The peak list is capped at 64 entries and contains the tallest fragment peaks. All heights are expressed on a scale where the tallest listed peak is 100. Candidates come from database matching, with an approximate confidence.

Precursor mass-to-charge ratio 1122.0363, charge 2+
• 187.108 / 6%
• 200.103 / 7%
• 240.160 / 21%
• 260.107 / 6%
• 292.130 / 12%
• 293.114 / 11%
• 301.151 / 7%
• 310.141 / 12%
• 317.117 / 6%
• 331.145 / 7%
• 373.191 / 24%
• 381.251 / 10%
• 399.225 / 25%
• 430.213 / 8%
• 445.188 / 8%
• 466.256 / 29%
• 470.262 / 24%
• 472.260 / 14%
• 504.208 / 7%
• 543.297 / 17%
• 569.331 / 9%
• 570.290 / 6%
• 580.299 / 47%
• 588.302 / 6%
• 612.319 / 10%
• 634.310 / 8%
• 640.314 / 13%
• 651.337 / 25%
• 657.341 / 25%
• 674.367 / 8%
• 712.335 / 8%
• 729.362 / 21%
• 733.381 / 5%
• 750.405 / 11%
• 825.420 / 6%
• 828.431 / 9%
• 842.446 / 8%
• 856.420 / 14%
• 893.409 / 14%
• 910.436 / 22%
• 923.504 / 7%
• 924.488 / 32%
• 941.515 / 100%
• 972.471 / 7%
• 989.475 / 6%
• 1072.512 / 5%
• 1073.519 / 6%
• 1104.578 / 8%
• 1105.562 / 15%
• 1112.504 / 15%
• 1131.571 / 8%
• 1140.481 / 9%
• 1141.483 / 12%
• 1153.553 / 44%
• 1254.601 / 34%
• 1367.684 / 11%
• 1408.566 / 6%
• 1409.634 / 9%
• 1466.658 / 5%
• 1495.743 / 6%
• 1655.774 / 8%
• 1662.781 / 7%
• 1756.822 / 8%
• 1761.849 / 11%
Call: SVATQTC[Carbamidomethyl]QITPAEGPVVTAQY, carrying a sodium ion in place of a proton (+21.982 Da) at an undetermined site
Probability: 90%
Lower-ranked matches: n/a
Protein: Kininogen-1 (KNG1, P01042); Protein positions: 120-140; Organism: Homo sapiens; Observed mass: 2242.058 Da
Fragment annotation:
• 187.108 / 6% b2
• 200.103 / 7% ?
• 240.160 / 21% ?
• 260.107 / 6% ?
• 292.130 / 12% y2-H2O
• 293.114 / 11% y2-NH3
• 301.151 / 7% int ATQ
• 310.141 / 12% y2
• 317.117 / 6% ?
• 331.145 / 7% ?
• 373.191 / 24% ?
• 381.251 / 10% ?
• 399.225 / 25% ?
• 430.213 / 8% ?
• 445.188 / 8% ?
• 466.256 / 29% ?
• 470.262 / 24% ?
• 472.260 / 14% ?
• 504.208 / 7% ?
• 543.297 / 17% ?
• 569.331 / 9% ?
• 570.290 / 6% b6-H2O
• 580.299 / 47% ?
• 588.302 / 6% b6
• 612.319 / 10% ?
• 634.310 / 8% ?
• 640.314 / 13% ?
• 651.337 / 25% ?
• 657.341 / 25% ?
• 674.367 / 8% ?
• 712.335 / 8% ?
• 729.362 / 21% ?
• 733.381 / 5% ?
• 750.405 / 11% ?
• 825.420 / 6% ?
• 828.431 / 9% ?
• 842.446 / 8% ?
• 856.420 / 14% ?
• 893.409 / 14% ?
• 910.436 / 22% ?
• 923.504 / 7% ?
• 924.488 / 32% ?
• 941.515 / 100% ?
• 972.471 / 7% ?
• 989.475 / 6% b9
• 1072.512 / 5% b10-H2O
• 1073.519 / 6% b10-H2O isotope
• 1104.578 / 8% ?
• 1105.562 / 15% ?
• 1112.504 / 15% ?
• 1131.571 / 8% ?
• 1140.481 / 9% ?
• 1141.483 / 12% ?
• 1153.553 / 44% y11
• 1254.601 / 34% y12
• 1367.684 / 11% y13
• 1408.566 / 6% ?
• 1409.634 / 9% b13
• 1466.658 / 5% b14
• 1495.743 / 6% y14
• 1655.774 / 8% y15
• 1662.781 / 7% b16
• 1756.822 / 8% y16
• 1761.849 / 11% b17

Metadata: The sample comes from Homo sapiens. Recorded for this sample: method: Orbitrap Fusion Lumos, chymotrypsin digest, EThcD. The sample was digested using chymotrypsin. The experiment used HCD for fragmentation.